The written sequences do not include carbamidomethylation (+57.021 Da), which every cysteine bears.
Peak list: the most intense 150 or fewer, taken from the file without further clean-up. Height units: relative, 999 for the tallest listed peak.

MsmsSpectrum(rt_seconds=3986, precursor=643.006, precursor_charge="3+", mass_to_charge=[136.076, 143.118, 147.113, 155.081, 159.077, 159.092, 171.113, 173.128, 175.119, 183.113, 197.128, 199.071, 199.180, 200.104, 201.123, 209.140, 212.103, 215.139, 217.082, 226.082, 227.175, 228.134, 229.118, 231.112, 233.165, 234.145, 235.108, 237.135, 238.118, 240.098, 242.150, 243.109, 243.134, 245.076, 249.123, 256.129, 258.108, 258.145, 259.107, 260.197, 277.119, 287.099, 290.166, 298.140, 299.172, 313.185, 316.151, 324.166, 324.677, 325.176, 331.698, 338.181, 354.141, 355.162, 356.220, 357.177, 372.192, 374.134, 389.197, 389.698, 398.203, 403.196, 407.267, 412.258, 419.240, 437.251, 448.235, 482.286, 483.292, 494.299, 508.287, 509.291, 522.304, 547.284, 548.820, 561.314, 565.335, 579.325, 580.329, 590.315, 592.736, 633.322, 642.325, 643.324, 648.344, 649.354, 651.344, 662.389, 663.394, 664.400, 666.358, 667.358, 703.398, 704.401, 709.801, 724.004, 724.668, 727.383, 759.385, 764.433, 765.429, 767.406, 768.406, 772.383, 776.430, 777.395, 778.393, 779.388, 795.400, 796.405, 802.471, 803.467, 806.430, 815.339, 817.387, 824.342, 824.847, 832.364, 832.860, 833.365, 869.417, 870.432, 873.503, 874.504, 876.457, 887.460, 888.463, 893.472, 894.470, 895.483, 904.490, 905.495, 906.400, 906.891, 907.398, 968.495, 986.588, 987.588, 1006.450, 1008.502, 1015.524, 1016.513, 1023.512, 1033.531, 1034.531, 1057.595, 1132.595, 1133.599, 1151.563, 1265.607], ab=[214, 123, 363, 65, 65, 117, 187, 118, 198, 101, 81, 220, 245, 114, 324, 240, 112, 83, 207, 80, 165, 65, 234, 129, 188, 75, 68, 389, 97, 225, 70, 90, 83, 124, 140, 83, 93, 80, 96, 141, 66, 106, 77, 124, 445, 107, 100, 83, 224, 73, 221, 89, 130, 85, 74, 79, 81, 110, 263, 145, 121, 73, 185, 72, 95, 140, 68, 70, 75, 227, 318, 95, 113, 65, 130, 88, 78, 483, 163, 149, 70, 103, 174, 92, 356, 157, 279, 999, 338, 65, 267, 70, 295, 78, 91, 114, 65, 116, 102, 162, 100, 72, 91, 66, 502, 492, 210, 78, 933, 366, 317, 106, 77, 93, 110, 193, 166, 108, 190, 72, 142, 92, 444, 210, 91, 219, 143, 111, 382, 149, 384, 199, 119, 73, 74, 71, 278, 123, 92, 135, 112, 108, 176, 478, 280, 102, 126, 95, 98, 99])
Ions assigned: y1 (147.11); int. AS (159.08); int. SI-CO (173.13); int. SI-H2O (183.11); int. SE-H2O (199.07); int. SI (201.12); a2 (209.14); int. NP (212.10); int. SE (217.08); int. EV (229.12); int. SF (235.11); b2 (237.14); int. PAS-H2O (238.12); int. EQ-H2O (240.10); int. QN (243.11); int. PAS (256.13); int. EQ (258.11); y2 (260.20); b6++ (290.17); int. SEV-H2O (298.14); int. SEV (316.15); b3 (324.17); b7-H2O++ (324.68); b7-H2O++ iso1 (325.18); y6++ (331.70); int. VEQ (357.18); b8-H2O++ (389.20); b8-H2O++ iso1 (389.70); b8++ (398.20); int. PASF (403.20); y3 (407.27); b4-H2O (419.24); b4 (437.25); y4 (494.30); b5 (508.29); b5 iso1 (509.29); b6-H2O (561.31); y5 (565.34); b6 (579.33); b6 iso1 (580.33); b7-H2O (648.34); y6 (662.39); y6 iso1 (663.39); y6 iso2 (664.40); b7 (666.36); b7 iso1 (667.36); a8 (767.41); y7 (776.43); b8-H2O (777.40); b8-H2O iso1 (778.39); b8 (795.40); b8 iso1 (796.41); b9-H2O (876.46); y8-NH3 (887.46); y8-NH3 iso1 (888.46); b9 (894.47); y8 (904.49); y8 iso1 (905.50); y9-H2O (1015.52); y9-NH3 (1016.51); b10 (1023.51); y9 (1033.53); y9 iso1 (1034.53); y10 (1132.60); y10 iso1 (1133.60); b11 (1151.56); b12 (1265.61)
Possible peptides: {"HVSIAASEVEQNPASFLK": 0.99}
Theoretical neutral mass: 1925.9847 Da | Explained intensity: 57% | Backbone bonds with an ion: 16 of 17 | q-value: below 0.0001 | Protein: Metabotropic glycine receptor (Gpr158, Q8C419) | Location: 1022-1039 | Residues whose order the peaks leave open: H1-V2

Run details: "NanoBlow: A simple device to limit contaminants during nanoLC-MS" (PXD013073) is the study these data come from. The sample analysed here came from Mus musculus. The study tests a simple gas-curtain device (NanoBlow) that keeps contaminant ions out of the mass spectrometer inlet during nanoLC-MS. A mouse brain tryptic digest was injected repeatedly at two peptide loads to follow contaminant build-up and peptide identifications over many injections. Whole mouse brain lysed in SDC, reduced/alkylated, trypsin digested, HLB-SPE cleanup; Easy-nLC 1000 with 7 cm C18-AQ column, 12 or 120 min gradients, Q Exactive positive mode, top-15 DDA HCD. The sample: material: brain tryptic digest; dose: 100 ng peptide injected. The protein sample was treated with trypsin for digestion. MS instrument: Q Exactive | fragmentation: HCD.